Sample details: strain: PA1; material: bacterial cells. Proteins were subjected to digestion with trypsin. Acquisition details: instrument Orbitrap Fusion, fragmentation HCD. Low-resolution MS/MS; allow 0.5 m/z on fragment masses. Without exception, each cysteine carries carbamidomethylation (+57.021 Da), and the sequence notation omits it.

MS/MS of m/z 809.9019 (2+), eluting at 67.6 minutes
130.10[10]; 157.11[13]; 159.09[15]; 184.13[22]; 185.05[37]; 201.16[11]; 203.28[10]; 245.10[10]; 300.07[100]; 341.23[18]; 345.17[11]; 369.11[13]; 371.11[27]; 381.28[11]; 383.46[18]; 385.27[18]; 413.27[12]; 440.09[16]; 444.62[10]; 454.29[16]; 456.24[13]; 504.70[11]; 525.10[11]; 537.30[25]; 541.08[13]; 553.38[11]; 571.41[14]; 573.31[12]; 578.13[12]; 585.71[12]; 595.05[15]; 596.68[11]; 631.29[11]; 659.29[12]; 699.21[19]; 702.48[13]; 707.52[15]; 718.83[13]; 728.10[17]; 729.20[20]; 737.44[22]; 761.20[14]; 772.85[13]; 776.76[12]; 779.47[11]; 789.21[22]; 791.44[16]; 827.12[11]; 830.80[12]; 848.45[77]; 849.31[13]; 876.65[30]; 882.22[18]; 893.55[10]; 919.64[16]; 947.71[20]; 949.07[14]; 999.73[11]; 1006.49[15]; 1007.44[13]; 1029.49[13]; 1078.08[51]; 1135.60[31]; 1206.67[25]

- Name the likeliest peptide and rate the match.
  1. ALDIAESAPVDGFDAK, 99%

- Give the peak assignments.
  130.10 [y1-NH3], 157.11 [a2], 185.05 [b2], 201.16 [y2-NH3], 300.07 [b3], 385.27 [a4], 413.27 [b4], 456.24 [a5], 537.30 [y5], 848.45 [y8], 849.31 [y8 13C], 919.64 [y9], 1006.49 [y10], 1135.60 [y11], 1206.67 [y12]

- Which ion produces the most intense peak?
  m/z 300.07 is due to b3, that is, the first 3 residues (ALD), charge 1+.

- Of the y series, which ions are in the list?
  y5, y8, y9, y10, y11 and y12.

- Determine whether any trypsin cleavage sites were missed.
  Count: 0.

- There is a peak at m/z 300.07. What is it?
  m/z: 300.07 | Ion: b3 | Description: the first 3 residues (ALD), charge 1+